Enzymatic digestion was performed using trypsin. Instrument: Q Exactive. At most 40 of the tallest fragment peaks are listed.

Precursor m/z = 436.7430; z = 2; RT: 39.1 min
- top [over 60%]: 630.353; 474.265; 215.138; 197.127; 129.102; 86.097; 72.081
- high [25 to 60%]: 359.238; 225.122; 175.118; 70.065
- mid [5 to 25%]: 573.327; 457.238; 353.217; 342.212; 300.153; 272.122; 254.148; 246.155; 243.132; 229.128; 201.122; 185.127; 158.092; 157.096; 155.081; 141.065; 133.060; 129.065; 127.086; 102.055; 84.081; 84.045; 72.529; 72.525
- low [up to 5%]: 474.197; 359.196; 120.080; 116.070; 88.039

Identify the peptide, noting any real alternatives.
#1 ELGVDLAR (99%)

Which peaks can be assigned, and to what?
72.08: Imm-V
84.05: Imm-E-H2O
86.10: Imm-L/I
88.04: Imm-D
102.06: a1
129.10: internal-GV-CO
157.10: internal-GV
158.09: y1-NH3
175.12: y1
185.13: internal-LA
215.14: a2
225.12: b2-H2O
229.13: y2-NH3
243.13: b2
246.16: y2
272.12: internal-GVD
300.15: b3
342.21: y3-NH3
359.24: y3
457.24: y4-NH3
474.27: y4
573.33: y5
630.35: y6

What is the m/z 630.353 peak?
m/z 630.353, ion y6, the last 6 residues (GVDLAR), charge 1+.

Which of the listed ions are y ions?
y1, y2, y3, y4, y5 and y6.

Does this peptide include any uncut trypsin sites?
No missed sites.